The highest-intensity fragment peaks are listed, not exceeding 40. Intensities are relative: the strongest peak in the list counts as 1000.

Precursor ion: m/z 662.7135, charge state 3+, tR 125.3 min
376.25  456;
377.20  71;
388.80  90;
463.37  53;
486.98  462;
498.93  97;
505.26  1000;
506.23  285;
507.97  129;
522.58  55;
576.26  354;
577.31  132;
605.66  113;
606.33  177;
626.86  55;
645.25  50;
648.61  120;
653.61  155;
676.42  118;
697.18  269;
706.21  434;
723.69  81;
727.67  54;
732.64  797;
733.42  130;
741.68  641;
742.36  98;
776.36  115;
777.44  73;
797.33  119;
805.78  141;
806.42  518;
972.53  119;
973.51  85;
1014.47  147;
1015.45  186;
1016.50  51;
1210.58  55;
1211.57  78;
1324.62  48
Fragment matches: {"y1 +K(+229.16)": 376.25, "y11++": 741.68, "b2 +(+229.16)-FQ": 505.26, "b10++": 706.21, "b11++ +A": 742.36, "b12++ +Q": 806.42, "b2 M+1": 506.23}
Leading candidate: (+229.16)-FQSHIRVQGEAQK(+229.16), 90%
Molecular formula: C82[13C]8H146N24[15N]2O24; Bonds covered: 4 of 12; Source protein: IQ motif and SEC7 domain-containing protein 2 (IQSEC2, Q5JU85); Location: 840-852; Measured neutral mass: 1985.119 Da

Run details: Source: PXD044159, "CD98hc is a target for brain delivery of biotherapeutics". Species of origin: Homo sapiens. Proteins were subjected to digestion with trypsin. Instrument: Orbitrap Fusion (fragmentation by CID). Fragment m/z values are accurate only to about 0.5.